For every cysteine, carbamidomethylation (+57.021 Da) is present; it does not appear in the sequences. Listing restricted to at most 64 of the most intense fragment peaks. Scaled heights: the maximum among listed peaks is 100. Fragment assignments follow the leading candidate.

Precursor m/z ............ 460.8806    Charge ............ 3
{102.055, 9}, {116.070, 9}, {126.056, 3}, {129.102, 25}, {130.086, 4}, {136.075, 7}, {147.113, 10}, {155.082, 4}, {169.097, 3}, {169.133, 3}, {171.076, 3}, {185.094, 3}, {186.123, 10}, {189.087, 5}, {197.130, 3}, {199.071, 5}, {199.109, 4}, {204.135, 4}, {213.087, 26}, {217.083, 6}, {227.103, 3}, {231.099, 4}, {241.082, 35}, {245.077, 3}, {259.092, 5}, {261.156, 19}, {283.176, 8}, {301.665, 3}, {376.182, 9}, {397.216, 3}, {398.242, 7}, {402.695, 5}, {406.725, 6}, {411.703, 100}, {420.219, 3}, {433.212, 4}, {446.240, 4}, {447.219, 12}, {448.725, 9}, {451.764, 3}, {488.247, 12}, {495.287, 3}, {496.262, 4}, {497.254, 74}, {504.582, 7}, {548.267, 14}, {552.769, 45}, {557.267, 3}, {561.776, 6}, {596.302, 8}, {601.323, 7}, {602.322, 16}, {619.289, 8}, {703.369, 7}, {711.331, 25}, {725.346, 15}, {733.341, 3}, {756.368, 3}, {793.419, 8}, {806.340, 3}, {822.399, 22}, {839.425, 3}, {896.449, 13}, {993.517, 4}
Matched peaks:
102.06	imm. E
116.07	a1
129.10	y1-H2O
130.09	y1-NH3
136.08	imm. Y
147.11	y1
155.08	int(PG)
186.12	y2-H2O
199.11	int(EP-CO)
204.14	y2
217.08	int(DE-CO)
227.10	int(EP)
231.10	a2
241.08	b2-H2O
245.08	int(DE)
259.09	b2
261.16	y3
283.18	int(PGK)
376.18	y4
411.70	y8-NH3^2
420.22	y8^2
446.24	int(PGKY)
447.22	y5
448.73	y9^2
488.25	y10-H2O^2
497.25	y10^2
548.27	y6
552.77	y11-H2O^2
561.78	y11^2
619.29	y12^2
711.33	y7
822.40	y8-NH3
839.43	y8
896.45	y9
Possible identities:
#1 [Acetyl]-TDEPGKYTADGGK, confident
Error: -0.4 ppm; Taxon: Homo sapiens; Order not fixed by the main ion series: none

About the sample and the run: Taxonomy: Homo sapiens. Protein cleavage by trypsin. Fragmentation: HCD.